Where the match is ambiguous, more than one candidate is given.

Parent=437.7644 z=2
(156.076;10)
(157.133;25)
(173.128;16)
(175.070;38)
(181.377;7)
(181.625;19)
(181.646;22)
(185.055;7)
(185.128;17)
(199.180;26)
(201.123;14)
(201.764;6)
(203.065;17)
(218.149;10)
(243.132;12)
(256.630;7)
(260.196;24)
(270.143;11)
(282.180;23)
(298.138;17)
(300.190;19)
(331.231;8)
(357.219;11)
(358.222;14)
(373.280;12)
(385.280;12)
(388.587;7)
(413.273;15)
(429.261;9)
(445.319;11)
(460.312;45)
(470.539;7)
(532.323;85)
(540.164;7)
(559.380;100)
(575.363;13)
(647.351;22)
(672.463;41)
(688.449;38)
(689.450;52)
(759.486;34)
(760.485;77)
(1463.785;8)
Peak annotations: 260.20 y2+ | 373.28 y3+ | 460.31 y4+ | 559.38 y5+ | 672.46 y6+ | 203.07 b2+ | 185.06 b2-H2O+ | 298.14 b3-H2O+ | 175.07 a2+ | 282.18 internal-SIV-H2O | 300.19 internal-SIV | 413.27 internal-IVSL
Proposed sequence: DSIVSLIK
Estimated confidence: very high
Mods: none
Molecular formula: C39H71N9O13
Matched intensity: 37%
Bond coverage: 5 of 7
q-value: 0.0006
Protein: Valine--tRNA ligase, mitochondrial (VAS1, P07806)
Protein positions: 990-997
Organism: Saccharomyces cerevisiae
Measured neutral mass: 873.514 Da
Order not shown by the fragments: D1-S2, I7-K8

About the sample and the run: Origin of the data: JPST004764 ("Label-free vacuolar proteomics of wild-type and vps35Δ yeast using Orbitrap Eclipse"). The sample comes from Saccharomyces cerevisiae. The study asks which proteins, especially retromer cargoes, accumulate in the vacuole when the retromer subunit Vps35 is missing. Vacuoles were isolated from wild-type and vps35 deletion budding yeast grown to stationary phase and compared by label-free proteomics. Proteins were digested with trypsin. Instrument used: Orbitrap Eclipse. Fragmentation used: HCD.